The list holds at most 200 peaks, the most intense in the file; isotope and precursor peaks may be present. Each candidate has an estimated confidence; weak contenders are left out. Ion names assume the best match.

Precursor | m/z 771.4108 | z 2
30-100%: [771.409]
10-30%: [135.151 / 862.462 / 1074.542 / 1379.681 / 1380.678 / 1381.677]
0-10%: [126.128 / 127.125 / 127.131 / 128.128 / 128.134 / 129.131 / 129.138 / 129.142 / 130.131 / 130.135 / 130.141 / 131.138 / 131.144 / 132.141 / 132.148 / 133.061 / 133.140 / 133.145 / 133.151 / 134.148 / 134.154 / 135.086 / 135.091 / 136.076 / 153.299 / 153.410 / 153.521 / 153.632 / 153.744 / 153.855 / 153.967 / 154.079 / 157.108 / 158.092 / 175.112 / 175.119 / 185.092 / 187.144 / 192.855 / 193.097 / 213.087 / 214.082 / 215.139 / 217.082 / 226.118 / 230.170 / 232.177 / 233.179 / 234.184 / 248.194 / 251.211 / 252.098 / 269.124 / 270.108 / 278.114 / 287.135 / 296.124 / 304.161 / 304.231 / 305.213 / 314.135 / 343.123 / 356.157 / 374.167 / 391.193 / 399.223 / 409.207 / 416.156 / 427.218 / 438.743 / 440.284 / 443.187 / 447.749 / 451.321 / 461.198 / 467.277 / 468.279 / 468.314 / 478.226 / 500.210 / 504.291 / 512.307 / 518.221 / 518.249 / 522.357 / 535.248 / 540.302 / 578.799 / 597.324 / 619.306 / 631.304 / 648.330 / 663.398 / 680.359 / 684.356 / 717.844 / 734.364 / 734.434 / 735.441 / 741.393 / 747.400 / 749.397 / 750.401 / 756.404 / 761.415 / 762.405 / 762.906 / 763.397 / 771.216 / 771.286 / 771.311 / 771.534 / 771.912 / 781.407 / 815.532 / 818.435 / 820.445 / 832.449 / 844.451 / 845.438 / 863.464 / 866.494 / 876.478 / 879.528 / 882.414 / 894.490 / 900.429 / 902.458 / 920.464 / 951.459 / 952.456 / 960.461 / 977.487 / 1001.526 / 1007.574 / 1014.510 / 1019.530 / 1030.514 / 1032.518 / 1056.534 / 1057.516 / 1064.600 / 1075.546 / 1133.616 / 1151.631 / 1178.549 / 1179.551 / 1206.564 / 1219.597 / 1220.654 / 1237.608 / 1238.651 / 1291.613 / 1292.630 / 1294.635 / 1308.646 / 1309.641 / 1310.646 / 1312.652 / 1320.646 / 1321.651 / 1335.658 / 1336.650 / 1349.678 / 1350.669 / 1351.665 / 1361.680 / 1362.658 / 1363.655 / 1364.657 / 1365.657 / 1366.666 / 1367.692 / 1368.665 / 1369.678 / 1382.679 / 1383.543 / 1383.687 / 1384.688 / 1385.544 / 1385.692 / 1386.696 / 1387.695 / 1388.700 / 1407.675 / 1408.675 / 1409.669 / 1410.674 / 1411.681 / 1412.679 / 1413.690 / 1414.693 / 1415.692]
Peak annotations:
m/z 175.119: y1 +R
m/z 304.161: y2 +E
m/z 391.193: y3 +S
m/z 478.226: y4 +S
m/z 535.248: y5 +G
m/z 648.330: y6 +L
m/z 761.415: y7 +L
m/z 862.462: y8 +T
m/z 977.487: y9 +D
m/z 1074.542: y10 +P
m/z 468.279: b1 +(tmtpro)-Y
m/z 680.359: b3 +PD
m/z 781.407: b4 +T
m/z 894.490: b5 +L
m/z 1007.574: b6 +L
m/z 1064.600: b7 +G
m/z 1151.631: b8 +S
m/z 1238.651: b9 +S
m/z 1367.692: b10 +E
m/z 157.108: y1-H2O
m/z 158.092: y1-NH3
m/z 287.135: y2-NH3
m/z 374.167: y3-NH3
m/z 461.198: y4-NH3
m/z 518.221: y5-NH3
m/z 631.304: y6-NH3
m/z 844.451: y8-H2O
m/z 845.438: y8-NH3
m/z 960.461: y9-NH3
m/z 1056.534: y10-H2O
m/z 1057.516: y10-NH3
m/z 763.397: b4-H2O
m/z 876.478: b5-H2O
m/z 1133.616: b8-H2O
m/z 1220.654: b9-H2O
m/z 1349.678: b10-H2O
m/z 440.284: a1
m/z 866.494: a5
m/z 762.405: p-H2O²⁺
m/z 771.409: p²⁺
m/z 185.092: internal PD-CO
m/z 187.144: internal TL-CO
m/z 213.087: internal PD
m/z 215.139: internal TL
m/z 217.082: internal DT
m/z 296.124: internal PDT-H2O
m/z 314.135: internal PDT
m/z 427.218: internal PDTL
m/z 540.302: internal PDTLL
m/z 597.324: internal PDTLLG
m/z 136.076: immonium Y
m/z 305.213: cleaved tag
m/z 126.128: reporter
m/z 127.125: reporter
m/z 127.131: reporter
m/z 128.128: reporter
m/z 128.134: reporter
m/z 129.131: reporter
m/z 129.138: reporter
m/z 129.142: reporter
m/z 130.131: reporter
m/z 130.135: reporter
m/z 130.141: reporter
m/z 131.138: reporter
m/z 131.144: reporter
m/z 132.141: reporter
m/z 132.148: reporter
m/z 133.140: reporter
m/z 133.145: reporter
m/z 133.151: reporter
m/z 134.148: reporter
m/z 134.154: reporter
m/z 135.151: reporter
m/z 762.906: p-H2O²⁺ 13C
m/z 771.912: p²⁺ 13C
m/z 863.464: y8 13C
m/z 1075.546: y10 13C
Proposed sequence: (tmtpro)-YPDTLLGSSER, probability 99%
Mass error: +0.8 ppm | Explained intensity: 73% | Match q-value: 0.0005 | Protein match: A-type voltage-gated potassium channel KCND2 (Kcnd2, Q9Z0V2) | Position in protein: 62-72 | Species: Mus musculus | Neutral mass: 1540.807 Da

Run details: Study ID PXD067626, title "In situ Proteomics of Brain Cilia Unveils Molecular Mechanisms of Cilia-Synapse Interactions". The sample comes from Mus musculus. Recorded for this sample: extract: streptavidin-enriched biotinylated proteins; fraction: fraction 4. The proteins were cleaved with trypsin. Peptide fragmentation: HCD.